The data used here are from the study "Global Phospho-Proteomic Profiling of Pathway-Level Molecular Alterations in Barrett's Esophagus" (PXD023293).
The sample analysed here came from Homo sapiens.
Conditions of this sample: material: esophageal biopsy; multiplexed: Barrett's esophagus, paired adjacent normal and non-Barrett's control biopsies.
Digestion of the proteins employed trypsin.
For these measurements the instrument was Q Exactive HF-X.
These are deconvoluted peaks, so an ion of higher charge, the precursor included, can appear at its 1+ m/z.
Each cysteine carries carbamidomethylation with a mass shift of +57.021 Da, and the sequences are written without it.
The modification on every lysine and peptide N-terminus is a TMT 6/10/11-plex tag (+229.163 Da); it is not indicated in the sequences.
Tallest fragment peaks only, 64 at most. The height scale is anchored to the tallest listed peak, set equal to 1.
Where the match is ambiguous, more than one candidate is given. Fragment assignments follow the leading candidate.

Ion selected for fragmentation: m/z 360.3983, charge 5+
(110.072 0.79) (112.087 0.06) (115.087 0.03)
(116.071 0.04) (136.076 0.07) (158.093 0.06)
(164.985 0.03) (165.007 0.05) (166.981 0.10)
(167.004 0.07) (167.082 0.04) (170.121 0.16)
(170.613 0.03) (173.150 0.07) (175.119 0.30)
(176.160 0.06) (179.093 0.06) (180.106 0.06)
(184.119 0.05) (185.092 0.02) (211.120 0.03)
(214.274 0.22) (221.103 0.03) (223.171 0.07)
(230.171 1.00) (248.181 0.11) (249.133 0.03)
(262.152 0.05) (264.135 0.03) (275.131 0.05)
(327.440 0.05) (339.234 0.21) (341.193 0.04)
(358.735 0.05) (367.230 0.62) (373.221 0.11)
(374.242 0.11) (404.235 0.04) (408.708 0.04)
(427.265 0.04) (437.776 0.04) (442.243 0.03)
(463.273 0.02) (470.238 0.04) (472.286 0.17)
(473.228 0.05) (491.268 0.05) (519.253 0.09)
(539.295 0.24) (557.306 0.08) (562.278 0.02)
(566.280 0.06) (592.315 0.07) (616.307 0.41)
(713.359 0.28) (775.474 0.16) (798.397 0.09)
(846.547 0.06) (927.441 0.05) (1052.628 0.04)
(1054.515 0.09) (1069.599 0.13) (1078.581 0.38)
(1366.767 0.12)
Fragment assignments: 110.072 -> immonium H; 112.087 -> immonium R-NH3; 158.093 -> y(1)-NH3; 175.119 -> y(1); 180.106 -> y(3) 2+; 230.171 -> intact tag; 262.152 -> y(2); 341.193 -> y(3)-H2O; 358.735 -> y(4) 2+; 404.235 -> b(2); 408.708 -> b(6) 2+; 427.265 -> y(5) 2+; 463.273 -> a(3); 473.228 -> b(7) 2+; 491.268 -> b(3); 592.315 -> b(4); 798.397 -> b(6)-H2O; 927.441 -> b(7)-H2O; 1069.599 -> y(7)
Putative peptide: SSSTHSEHKPSR
Est. probability: 99%
Mods: only the fixed ones | Bond coverage: 10 of 11 | Organism: Homo sapiens | Residues the ladder does not order: S1-S2